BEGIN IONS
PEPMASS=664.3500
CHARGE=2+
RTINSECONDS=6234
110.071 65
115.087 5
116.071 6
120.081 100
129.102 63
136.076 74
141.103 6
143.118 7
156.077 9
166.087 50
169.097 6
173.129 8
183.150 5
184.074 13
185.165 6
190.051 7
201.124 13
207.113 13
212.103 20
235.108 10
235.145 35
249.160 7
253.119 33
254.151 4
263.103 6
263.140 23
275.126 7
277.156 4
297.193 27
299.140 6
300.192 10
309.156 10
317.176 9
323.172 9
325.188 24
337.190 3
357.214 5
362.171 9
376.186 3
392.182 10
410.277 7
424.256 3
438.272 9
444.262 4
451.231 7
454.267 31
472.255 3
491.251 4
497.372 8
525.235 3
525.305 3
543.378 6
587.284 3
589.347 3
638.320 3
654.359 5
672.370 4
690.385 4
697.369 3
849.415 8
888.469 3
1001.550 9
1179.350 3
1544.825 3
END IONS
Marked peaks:
mz,ion
166.087,y1
253.119,y2
690.385,y7
263.140,b2
491.251,b4
638.320,b5
849.415,b8
235.108,y2-H2O
672.370,y7-H2O
235.145,a2
173.129,internal LS-CO
201.124,internal LS
212.103,internal PGG
249.160,internal YI-CO
263.103,internal DF
277.156,internal YI
325.188,internal PGGI
376.186,internal IDF
392.182,internal YID
438.272,internal PGGIL
525.305,internal PGGILS
120.081,immonium F
136.076,immonium Y
Peptide: VYIDFPGGILSF 99%
Mods: none | Formula: C66H94N12O17 | Calculated mass: 1326.6860 Da | Mass error: -0.4 ppm | Intensity explained: 52% | Backbone bonds with an ion: 6 of 11 | Residues the ladder does not order: V1-Y2, I3-D4, P6-G8

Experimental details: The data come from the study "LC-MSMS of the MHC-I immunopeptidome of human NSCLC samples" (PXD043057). The sample material stems from Homo sapiens. Experimental condition: material: lung tumor tissue; clinical group: non-small cell lung carcinoma; extract: MHC class I immunoprecipitation (W6/32), eluted peptides. Which protease was used? None; the peptides were measured undigested. Acquisition instrument: orbitrap.